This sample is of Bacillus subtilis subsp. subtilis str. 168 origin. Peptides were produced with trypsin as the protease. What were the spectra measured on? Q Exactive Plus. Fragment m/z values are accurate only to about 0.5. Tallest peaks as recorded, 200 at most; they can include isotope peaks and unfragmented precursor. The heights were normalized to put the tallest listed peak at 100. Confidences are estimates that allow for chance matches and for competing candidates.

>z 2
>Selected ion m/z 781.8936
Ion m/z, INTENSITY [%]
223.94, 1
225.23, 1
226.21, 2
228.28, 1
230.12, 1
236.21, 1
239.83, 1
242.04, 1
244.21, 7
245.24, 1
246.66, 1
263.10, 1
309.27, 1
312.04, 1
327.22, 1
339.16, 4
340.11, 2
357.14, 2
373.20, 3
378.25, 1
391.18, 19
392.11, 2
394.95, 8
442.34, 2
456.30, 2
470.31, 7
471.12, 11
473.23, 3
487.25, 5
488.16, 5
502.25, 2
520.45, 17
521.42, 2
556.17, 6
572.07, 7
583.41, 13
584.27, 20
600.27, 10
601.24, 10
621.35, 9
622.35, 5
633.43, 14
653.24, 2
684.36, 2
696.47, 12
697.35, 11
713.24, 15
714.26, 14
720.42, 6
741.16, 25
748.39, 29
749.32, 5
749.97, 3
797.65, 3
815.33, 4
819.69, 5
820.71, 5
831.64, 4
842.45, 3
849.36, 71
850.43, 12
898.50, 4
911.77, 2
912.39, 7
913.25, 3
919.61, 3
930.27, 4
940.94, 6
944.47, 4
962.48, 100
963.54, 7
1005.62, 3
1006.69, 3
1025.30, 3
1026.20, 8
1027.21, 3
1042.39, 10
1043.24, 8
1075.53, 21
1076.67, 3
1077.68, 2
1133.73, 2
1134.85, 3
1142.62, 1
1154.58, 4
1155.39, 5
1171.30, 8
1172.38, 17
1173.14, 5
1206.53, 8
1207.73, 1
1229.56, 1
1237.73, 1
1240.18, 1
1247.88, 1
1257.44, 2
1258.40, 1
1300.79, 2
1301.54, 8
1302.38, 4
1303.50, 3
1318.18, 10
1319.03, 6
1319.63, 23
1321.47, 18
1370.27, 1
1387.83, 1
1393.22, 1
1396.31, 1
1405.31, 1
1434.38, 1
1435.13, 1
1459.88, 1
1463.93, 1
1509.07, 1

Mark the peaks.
[(244.21, "y2"), (391.18, "y3"), (633.43, "y5"), (748.39, "y6"), (849.36, "y7"), (962.48, "y8"), (1075.53, "y9"), (1206.53, "y10"), (1321.47, "y11"), (357.14, "b3"), (488.16, "b4"), (601.24, "b5"), (815.33, "b7"), (1319.63, "b11"), (373.20, "y3-H2O"), (502.25, "y4-H2O"), (944.47, "y8-H2O"), (339.16, "b3-H2O"), (470.31, "b4-H2O"), (471.12, "b4-NH3"), (583.41, "b5-H2O"), (584.27, "b5-NH3"), (696.47, "b6-H2O"), (912.39, "b8-H2O"), (1154.58, "b10-H2O"), (1301.54, "b11-H2O"), (392.11, "y3 13C"), (749.32, "y6 13C"), (850.43, "y7 13C"), (913.25, "b8-H2O 13C"), (963.54, "y8 13C"), (1076.67, "y9 13C"), (1302.38, "b11-H2O 13C")]

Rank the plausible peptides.
QIDMIITDIEM[+15.9949]PK (99%)

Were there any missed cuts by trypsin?
No missed sites.